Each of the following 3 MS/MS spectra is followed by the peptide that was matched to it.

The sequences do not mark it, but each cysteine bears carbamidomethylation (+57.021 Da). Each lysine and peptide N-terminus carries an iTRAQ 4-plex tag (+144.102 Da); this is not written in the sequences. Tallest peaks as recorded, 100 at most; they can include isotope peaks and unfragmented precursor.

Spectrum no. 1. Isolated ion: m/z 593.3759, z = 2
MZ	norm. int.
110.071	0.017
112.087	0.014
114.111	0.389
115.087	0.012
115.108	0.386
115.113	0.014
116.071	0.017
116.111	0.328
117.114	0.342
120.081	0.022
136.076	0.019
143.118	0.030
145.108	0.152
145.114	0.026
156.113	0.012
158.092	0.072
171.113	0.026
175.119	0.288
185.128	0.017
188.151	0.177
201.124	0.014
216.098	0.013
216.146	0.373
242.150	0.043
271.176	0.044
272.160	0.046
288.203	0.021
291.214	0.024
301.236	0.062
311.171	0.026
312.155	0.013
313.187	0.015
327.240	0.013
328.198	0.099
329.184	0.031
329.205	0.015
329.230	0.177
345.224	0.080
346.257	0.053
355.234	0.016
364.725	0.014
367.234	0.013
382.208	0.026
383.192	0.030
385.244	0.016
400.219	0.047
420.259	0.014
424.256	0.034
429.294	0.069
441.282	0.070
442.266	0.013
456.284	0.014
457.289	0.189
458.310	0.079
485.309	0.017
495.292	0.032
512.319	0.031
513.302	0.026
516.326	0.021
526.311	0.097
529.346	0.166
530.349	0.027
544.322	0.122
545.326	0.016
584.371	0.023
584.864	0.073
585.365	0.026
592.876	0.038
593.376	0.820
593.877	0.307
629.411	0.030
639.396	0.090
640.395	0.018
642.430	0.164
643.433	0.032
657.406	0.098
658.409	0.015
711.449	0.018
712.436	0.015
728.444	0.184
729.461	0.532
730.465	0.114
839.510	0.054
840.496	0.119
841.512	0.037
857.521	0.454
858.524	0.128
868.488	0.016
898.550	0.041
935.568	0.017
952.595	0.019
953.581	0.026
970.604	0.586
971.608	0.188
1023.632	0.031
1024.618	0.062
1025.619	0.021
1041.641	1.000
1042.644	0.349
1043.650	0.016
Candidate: ALQSLALGLR [99%]
Labelled peaks: 112.087: imm R-NH3; 114.111: reporter; 115.108: reporter; 115.113: reporter; 116.111: reporter; 117.114: reporter; 143.118: int. LG-CO; 145.108: tag ion; 158.092: y1-NH3; 171.113: int. LG; 175.119: y1; 185.128: int. LA; 188.151: a1; 201.124: int. SL; 216.098: int. QS; 216.146: b1; 242.150: int. LQ; 271.176: y2-NH3; 272.160: int. SLA; 288.203: y2; 301.236: a2; 311.171: int. LQS-H2O; 328.198: y3-NH3; 329.184: int. LQS; 329.230: b2; 345.224: y3; 355.234: int. LALG; 385.244: int. SLAL; 400.219: int. QSLA; 420.259: y8-H2O 2+; 429.294: a3; 441.282: y4-NH3; 442.266: int. LQSL; 457.289: b3; 458.310: y4; 512.319: y5-NH3; 516.326: a4; 526.311: b4-H2O; 529.346: y5; 530.349: y5 iso1; 544.322: b4; 545.326: b4 iso1; 584.371: prec-H2O 2+; 584.864: prec-NH3 2+; 585.365: prec-NH3 2+ iso1; 593.376: prec 2+; 593.877: prec 2+ iso1; 629.411: a5; 639.396: b5-H2O; 640.395: b5-H2O iso1; 642.430: y6; 643.433: y6 iso1; 657.406: b5; 658.409: b5 iso1; 711.449: y7-H2O; 712.436: y7-NH3; 728.444: b6; 729.461: y7; 730.465: y7 iso1; 839.510: y8-H2O; 840.496: y8-NH3; 857.521: y8; 858.524: y8 iso1; 898.550: b8; 952.595: y9-H2O; 953.581: y9-NH3; 970.604: y9; 971.608: y9 iso1

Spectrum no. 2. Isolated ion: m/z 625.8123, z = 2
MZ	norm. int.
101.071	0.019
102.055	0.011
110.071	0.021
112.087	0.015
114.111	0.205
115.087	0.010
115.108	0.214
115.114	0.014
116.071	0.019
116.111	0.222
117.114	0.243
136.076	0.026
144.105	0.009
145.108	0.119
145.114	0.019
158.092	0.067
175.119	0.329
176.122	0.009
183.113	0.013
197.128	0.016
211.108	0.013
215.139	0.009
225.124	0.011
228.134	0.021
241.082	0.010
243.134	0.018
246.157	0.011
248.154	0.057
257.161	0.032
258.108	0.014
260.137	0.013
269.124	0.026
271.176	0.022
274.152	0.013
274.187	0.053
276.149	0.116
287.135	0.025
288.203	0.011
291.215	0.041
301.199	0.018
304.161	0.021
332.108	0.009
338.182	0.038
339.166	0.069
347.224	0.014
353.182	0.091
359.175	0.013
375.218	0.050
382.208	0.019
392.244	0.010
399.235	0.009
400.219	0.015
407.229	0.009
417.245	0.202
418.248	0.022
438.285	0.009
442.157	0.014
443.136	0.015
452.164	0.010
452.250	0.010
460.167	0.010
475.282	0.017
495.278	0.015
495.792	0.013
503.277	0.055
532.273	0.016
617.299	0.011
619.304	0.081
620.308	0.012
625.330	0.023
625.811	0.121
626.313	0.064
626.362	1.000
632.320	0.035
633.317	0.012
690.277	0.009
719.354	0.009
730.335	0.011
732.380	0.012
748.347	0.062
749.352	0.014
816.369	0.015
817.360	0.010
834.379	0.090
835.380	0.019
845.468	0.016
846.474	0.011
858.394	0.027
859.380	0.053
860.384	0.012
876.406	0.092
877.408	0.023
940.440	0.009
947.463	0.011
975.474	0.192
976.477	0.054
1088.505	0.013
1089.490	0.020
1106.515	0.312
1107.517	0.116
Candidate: MVQESDLER [99%]
Labelled peaks: 101.071: imm Q; 102.055: imm E; 112.087: imm R-NH3; 114.111: reporter; 115.108: reporter; 115.114: reporter; 116.111: reporter; 117.114: reporter; 145.108: tag ion; 158.092: y1-NH3; 175.119: y1; 176.122: y1 iso1; 215.139: int. LE-CO; 225.124: int. LE-H2O; 228.134: int. VQ; 243.134: int. LE; 248.154: a1; 258.108: int. QE; 276.149: b1; 287.135: y2-NH3; 304.161: y2; 332.108: int. ESD; 347.224: a2; 375.218: b2; 399.235: y3-H2O; 400.219: y3-NH3; 417.245: y3; 418.248: y3 iso1; 460.167: int. QESD; 475.282: a3; 503.277: b3; 532.273: y4; 617.299: prec-NH3 2+; 619.304: y5; 620.308: y5 iso1; 625.811: prec 2+; 626.313: prec 2+ iso1; 632.320: b4; 719.354: b5; 730.335: y6-H2O; 748.347: y6; 749.352: y6 iso1; 816.369: b6-H2O; 817.360: b6-NH3; 834.379: b6; 835.380: b6 iso1; 858.394: y7-H2O; 859.380: y7-NH3; 860.384: y7-NH3 iso1; 876.406: y7; 877.408: y7 iso1; 947.463: b7; 975.474: y8; 976.477: y8 iso1

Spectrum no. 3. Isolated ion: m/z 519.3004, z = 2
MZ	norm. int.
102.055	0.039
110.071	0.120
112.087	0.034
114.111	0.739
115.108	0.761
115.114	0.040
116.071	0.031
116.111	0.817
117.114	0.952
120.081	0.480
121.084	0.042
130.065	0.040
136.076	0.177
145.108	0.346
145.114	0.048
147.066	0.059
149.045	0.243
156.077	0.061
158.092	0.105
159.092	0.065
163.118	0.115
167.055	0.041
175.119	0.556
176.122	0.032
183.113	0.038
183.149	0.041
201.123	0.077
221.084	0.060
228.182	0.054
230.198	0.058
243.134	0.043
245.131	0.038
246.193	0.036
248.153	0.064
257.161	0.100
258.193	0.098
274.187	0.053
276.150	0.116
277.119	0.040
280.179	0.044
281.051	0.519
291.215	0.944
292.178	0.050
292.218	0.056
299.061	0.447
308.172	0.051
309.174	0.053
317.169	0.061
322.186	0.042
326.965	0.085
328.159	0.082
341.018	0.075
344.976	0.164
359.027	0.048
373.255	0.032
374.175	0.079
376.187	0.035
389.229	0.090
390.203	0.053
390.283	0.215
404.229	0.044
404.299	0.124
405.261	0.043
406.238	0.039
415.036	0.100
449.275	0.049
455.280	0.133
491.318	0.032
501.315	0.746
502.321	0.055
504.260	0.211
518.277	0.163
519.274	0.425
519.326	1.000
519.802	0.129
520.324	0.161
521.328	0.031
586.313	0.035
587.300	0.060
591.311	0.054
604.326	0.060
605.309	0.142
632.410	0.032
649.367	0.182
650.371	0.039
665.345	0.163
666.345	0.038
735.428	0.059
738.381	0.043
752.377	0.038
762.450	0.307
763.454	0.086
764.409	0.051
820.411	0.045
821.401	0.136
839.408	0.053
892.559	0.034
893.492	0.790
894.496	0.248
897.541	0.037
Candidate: MIEFVVR [90%]
Labelled peaks: 102.055: imm E; 112.087: imm R-NH3; 114.111: reporter; 115.108: reporter; 115.114: reporter; 116.111: reporter; 117.114: reporter; 120.081: imm F; 121.084: imm F iso1; 145.108: tag ion; 158.092: y1-NH3; 175.119: y1; 176.122: y1 iso1; 248.153: a1; 257.161: y2-NH3; 274.187: y2; 276.150: b1; 373.255: y3; 376.187: int. EFV; 389.229: b2; 390.203: int. IEF; 649.367: y5; 650.371: y5 iso1; 665.345: b4; 666.345: b4 iso1; 762.450: y6; 763.454: y6 iso1; 764.409: b5

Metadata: The biological source of the sample is Mus musculus. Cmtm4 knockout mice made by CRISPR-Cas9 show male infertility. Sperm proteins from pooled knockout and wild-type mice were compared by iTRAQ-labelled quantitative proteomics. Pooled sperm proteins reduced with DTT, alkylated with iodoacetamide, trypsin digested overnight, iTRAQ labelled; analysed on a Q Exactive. Sample conditions: material: sperm; itraq mix: Cmtm4 knockout and wild type. Digestion enzyme: trypsin. Source instrument: Q Exactive.